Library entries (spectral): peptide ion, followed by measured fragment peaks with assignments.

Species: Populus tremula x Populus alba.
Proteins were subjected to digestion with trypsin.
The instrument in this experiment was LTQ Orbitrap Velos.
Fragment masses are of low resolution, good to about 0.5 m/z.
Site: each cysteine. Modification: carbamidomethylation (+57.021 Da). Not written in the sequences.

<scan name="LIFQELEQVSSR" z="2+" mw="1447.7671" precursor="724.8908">
<x>262.1 276.1 349.1 350.1 405.1 431.2 447.3 448.2 449.4 502.4 520.5 529.6 576.3 577.3 594.2 603.1 603.9 611.9 612.7 631.2 663.1 664.5 675.5 688.6 689.6 690.4 695.2 744.5 745.5 764.4 766.5 772.0 803.2 818.5 819.5 845.5 846.6 851.6 873.6 874.5 875.5 922.7 929.4 947.5 948.5 949.6 984.8 987.5 1001.7 1002.7 1051.4 1075.7 1076.6 1083.7 1100.7 1101.7 1102.6 1169.7 1187.7 1188.7 1216.6 1222.7 1223.8 1224.8</x>
<height>0.217 0.104 0.711 0.110 0.156 0.095 0.089 0.480 0.092 0.102 0.106 0.154 0.580 0.297 0.252 0.368 0.271 1.000 0.216 0.343 0.255 0.203 0.191 0.269 0.331 0.189 0.240 0.128 0.112 0.080 0.082 0.118 0.127 0.451 0.292 0.139 0.193 0.133 0.196 0.154 0.130 0.187 0.186 0.731 0.304 0.149 0.088 0.089 0.234 0.106 0.083 0.314 0.117 0.089 0.596 0.370 0.088 0.081 0.231 0.101 0.084 0.220 0.089 0.081</height>
<assignment>"y_2" "" "y_3" "y_3 isotope" "" "y_4-NH3" "" "y_4" "y_4 isotope" "b_4" "" "" "y_5" "y_5 isotope" "" "" "" "y_10^2" "" "b_5" "" "" "" "" "" "" "" "b_6" "" "" "" "" "" "y_7" "y_7 isotope" "" "" "" "b_7" "" "" "" "y_8-H2O" "y_8" "y_8 isotope" "" "" "" "b_8" "b_8 isotope" "" "y_9" "y_9 isotope" "b_9-NH3" "b_9" "b_9 isotope" "" "b_10-H2O" "b_10" "b_10 isotope" "" "y_10" "y_10 isotope" ""</assignment>
</scan>
Reliability: 0.99

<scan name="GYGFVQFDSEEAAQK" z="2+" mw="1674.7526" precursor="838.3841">
<x>274.2 380.2 397.2 417.1 422.2 496.3 524.1 536.2 546.2 573.6 576.5 589.3 607.4 610.5 626.7 631.1 653.1 655.5 677.9 734.8 753.0 774.5 775.6 789.7 793.1 799.5 801.6 802.5 803.4 877.4 878.5 879.5 895.1 902.5 903.5 932.1 944.3 946.7 973.5 982.5 992.1 1006.3 1024.5 1025.5 1034.6 1046.3 1057.7 1059.5 1075.6 1081.9 1095.5 1134.5 1135.6 1136.5 1152.5 1153.6 1154.8 1181.0 1208.7 1251.7 1252.7 1281.8 1330.7 1529.7</x>
<height>0.091 0.083 0.156 0.102 0.147 0.138 0.129 0.138 0.179 0.111 0.096 0.174 0.154 0.113 0.117 0.118 0.126 0.153 0.174 0.204 0.335 0.395 0.375 0.278 0.311 0.303 0.315 0.561 0.273 0.672 0.245 0.113 0.109 0.117 0.120 0.095 0.124 0.100 0.097 0.108 0.104 0.204 1.000 0.273 0.129 0.153 0.181 0.141 0.153 0.110 0.126 0.105 0.331 0.149 0.837 0.357 0.177 0.076 0.082 0.354 0.172 0.083 0.079 0.075</height>
<assignment>"" "" "a_4" "y_4" "" "a_5" "b_5" "" "y_5" "" "" "" "" "" "" "" "" "" "" "" "" "" "" "" "" "b_7" "" "" "" "y_8" "y_8 isotope" "" "" "" "" "" "" "" "a_9" "" "" "" "y_9" "y_9 isotope" "" "" "" "" "" "" "" "y_10-H2O" "" "" "y_10" "y_10 isotope" "" "" "" "y_11" "y_11 isotope" "" "b_12" "b_14"</assignment>
</scan>
Reliability: 0.99

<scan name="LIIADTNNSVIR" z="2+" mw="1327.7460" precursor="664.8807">
<x>199.1 227.0 288.2 298.2 300.3 340.2 365.2 383.3 387.3 411.3 426.3 446.2 455.2 474.2 490.2 495.3 526.2 542.9 551.7 552.4 588.2 606.9 621.6 624.7 628.6 629.6 634.8 688.5 702.5 703.4 710.4 726.8 741.3 768.8 786.6 789.5 803.4 804.5 805.5 809.8 838.5 855.6 900.5 901.5 906.6 918.5 919.6 920.6 971.7 972.6 989.6 990.6 991.6 1010.6 1024.7 1041.6 1084.7 1085.6 1086.5 1102.7 1103.7 1104.6 1154.7 1155.9</x>
<height>0.130 0.352 0.149 0.046 0.081 0.197 0.058 0.058 0.090 0.099 0.135 0.049 0.088 0.234 0.073 0.101 0.245 0.494 1.000 0.686 0.215 0.194 0.229 0.243 0.279 0.281 0.211 0.078 0.280 0.104 0.060 0.050 0.073 0.073 0.092 0.087 0.411 0.324 0.100 0.078 0.106 0.131 0.113 0.101 0.083 0.963 0.323 0.089 0.135 0.127 0.751 0.417 0.120 0.049 0.052 0.086 0.068 0.081 0.060 0.480 0.214 0.098 0.052 0.062</height>
<assignment>"a_2" "b_2" "y_2" "" "" "b_3" "" "a_4" "y_3" "b_4" "" "" "" "y_4" "" "y_9^2" "b_5" "" "y_10^2" "" "y_5" "" "" "" "" "" "" "" "y_6" "y_6 isotope" "" "" "b_7" "" "" "" "y_7" "" "" "" "b_8-NH3" "" "" "" "" "y_8" "y_8 isotope" "" "" "" "y_9" "y_9 isotope" "" "" "b_10-NH3" "b_10" "y_10-H2O" "y_10-NH3" "y_10-NH3 isotope" "y_10" "y_10 isotope" "" "b_11" ""</assignment>
</scan>
Reliability: 0.99